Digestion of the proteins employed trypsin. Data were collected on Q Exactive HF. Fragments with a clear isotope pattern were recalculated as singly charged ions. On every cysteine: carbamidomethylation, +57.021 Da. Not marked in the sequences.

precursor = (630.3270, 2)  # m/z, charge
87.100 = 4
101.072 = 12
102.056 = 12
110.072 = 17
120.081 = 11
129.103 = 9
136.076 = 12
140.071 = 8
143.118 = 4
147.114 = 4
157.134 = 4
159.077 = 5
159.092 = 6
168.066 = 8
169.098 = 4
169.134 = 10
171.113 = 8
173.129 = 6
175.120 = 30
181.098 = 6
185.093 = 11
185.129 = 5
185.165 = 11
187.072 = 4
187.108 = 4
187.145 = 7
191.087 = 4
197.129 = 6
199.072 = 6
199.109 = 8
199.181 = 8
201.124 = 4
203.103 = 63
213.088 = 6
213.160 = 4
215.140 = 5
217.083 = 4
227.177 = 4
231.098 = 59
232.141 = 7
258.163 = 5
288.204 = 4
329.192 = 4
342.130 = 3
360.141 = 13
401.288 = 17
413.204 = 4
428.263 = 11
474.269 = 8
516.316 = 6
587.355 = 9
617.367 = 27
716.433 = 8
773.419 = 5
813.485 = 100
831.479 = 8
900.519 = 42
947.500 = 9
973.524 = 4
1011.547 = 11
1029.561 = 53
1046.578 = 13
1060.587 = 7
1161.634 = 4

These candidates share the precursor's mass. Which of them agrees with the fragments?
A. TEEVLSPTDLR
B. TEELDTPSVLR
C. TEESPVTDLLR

C, namely TEESPVTDLLR. Matched b and y fragment ions: 6 for A, 6 for B and 11 for C.

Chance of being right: 99%
Marked peaks: 102.056 [E immonium], 169.134 [PV-CO internal], 173.129 [VT-CO internal], 175.120 [y(1)], 185.093 [SP internal], 197.129 [PV internal], 199.072 [ES-H2O internal], 199.181 [LL-CO internal], 201.124 [VT internal], 203.103 [a(2)], 213.088 [b(2)-H2O], 217.083 [ES internal], 227.177 [LL internal], 231.098 [b(2)], 288.204 [y(2)], 342.130 [b(3)-H2O], 360.141 [b(3)], 401.288 [y(3)], 413.204 [ESPV internal], 516.316 [y(4)], 617.367 [y(5)], 716.433 [y(6)], 813.485 [y(7)], 900.519 [y(8)], 1011.547 [y(9)-H2O], 1029.561 [y(9)]